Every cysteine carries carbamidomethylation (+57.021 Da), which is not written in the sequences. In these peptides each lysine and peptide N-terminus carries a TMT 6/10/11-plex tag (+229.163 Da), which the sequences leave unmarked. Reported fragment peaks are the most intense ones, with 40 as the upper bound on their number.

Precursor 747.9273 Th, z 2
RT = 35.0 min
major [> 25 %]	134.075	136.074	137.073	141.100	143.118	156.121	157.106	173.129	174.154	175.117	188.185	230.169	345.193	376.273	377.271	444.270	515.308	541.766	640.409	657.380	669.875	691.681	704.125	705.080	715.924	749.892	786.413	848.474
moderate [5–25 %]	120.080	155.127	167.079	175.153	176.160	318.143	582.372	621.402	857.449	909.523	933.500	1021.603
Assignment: DVAAAEAYVK (firm)
Formula: C62[13C]8H113N13[15N]2O20
Intensity explained: 29%
Bond coverage: 8 of 9
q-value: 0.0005
Protein: DNA-directed DNA polymerase (HaLaN_32477, A0A6A0AK47)
Measured neutral mass: 1493.840 Da
Stretches of unproven order: Y8-V9
Identified fragments: 136.074 is Y immonium, 230.169 is intact tag, 345.193 is b(1), 376.273 is y(1), 444.270 is b(2), 515.308 is b(3), 657.380 is b(5), 786.413 is b(6), 857.449 is b(7), 909.523 is y(6)

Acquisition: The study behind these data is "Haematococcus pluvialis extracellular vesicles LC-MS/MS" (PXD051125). EVs isolated from culture medium; proteins extracted with an exosome protein kit, reduced with DTT, alkylated with iodoacetamide, trypsin digested, C18 desalted, TMT labelled, HPLC fractionated, LC-MS/MS, MaxQuant. Conditions of this sample: organism: Haematococcus pluvialis; material: extracellular vesicles from culture medium; treatment: high light (350 µmol/m2/s) and sodium acetate (45 mM) stress; extract: exosome protein extraction kit, tryptic peptides; method: TMT labelling, HPLC fractionation, LC-MS/MS. The sample was digested using trypsin.